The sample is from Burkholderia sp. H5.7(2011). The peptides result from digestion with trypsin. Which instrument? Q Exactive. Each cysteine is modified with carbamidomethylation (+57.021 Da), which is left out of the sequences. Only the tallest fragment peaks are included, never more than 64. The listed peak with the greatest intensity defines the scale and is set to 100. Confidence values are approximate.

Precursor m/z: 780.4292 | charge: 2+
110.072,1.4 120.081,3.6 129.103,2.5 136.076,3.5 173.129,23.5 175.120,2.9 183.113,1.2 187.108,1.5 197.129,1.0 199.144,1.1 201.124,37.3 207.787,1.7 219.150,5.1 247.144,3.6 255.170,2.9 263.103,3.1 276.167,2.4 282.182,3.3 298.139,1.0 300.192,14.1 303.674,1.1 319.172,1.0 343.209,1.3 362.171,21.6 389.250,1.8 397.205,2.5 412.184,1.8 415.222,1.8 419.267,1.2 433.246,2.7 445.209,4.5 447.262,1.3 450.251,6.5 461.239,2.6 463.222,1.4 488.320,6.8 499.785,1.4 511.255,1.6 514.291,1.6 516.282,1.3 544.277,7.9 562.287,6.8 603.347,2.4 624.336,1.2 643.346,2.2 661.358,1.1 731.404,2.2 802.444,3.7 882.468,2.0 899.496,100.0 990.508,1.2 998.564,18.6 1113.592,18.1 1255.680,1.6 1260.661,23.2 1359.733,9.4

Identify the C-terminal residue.
Arginine, written R.

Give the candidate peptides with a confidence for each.
TVVFDVPAQDVITR (99%)

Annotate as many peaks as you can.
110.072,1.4[unknown] 120.081,3.6[imm(F)] 129.103,2.5[unknown] 136.076,3.5[unknown] 173.129,23.5[a2+] 175.120,2.9[y1+] 183.113,1.2[b2-H2O+] 187.108,1.5[unknown] 197.129,1.0[int. VP] 199.144,1.1[int. VV] 201.124,37.3[b2+] 207.787,1.7[unknown] 219.150,5.1[int. VF-CO] 247.144,3.6[int. VF] 255.170,2.9[unknown] 263.103,3.1[int. FD] 276.167,2.4[y2+] 282.182,3.3[b3-H2O+] 298.139,1.0[unknown] 300.192,14.1[b3+] 303.674,1.1[unknown] 319.172,1.0[unknown] 343.209,1.3[unknown] 362.171,21.6[int. VFD] 389.250,1.8[y3+] 397.205,2.5[unknown] 412.184,1.8[int. PAQD] 415.222,1.8[unknown] 419.267,1.2[a4+] 433.246,2.7[unknown] 445.209,4.5[unknown] 447.262,1.3[b4+] 450.251,6.5[y8++] 461.239,2.6[int. VVFD] 463.222,1.4[unknown] 488.320,6.8[y4+] 499.785,1.4[y9++] 511.255,1.6[int. PAQDV] 514.291,1.6[unknown] 516.282,1.3[unknown] 544.277,7.9[b5-H2O+] 562.287,6.8[b5+] 603.347,2.4[y5+] 624.336,1.2[int. PAQDVI] 643.346,2.2[b6-H2O+] 661.358,1.1[b6+] 731.404,2.2[y6+] 802.444,3.7[y7+] 882.468,2.0[y8-NH3+] 899.496,100.0[y8+] 990.508,1.2[unknown] 998.564,18.6[y9+] 1113.592,18.1[y10+] 1255.680,1.6[unknown] 1260.661,23.2[y11+] 1359.733,9.4[y12+]

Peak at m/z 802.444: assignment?
Assignment for m/z 802.444: y7+, i.e. the last 7 residues (AQDVITR), charge 1+.

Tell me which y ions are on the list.
y1, y2, y3, y4, y5, y6, y7, y8, y9, y10, y11 and y12.

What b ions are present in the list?
b2, b3, b4, b5 and b6.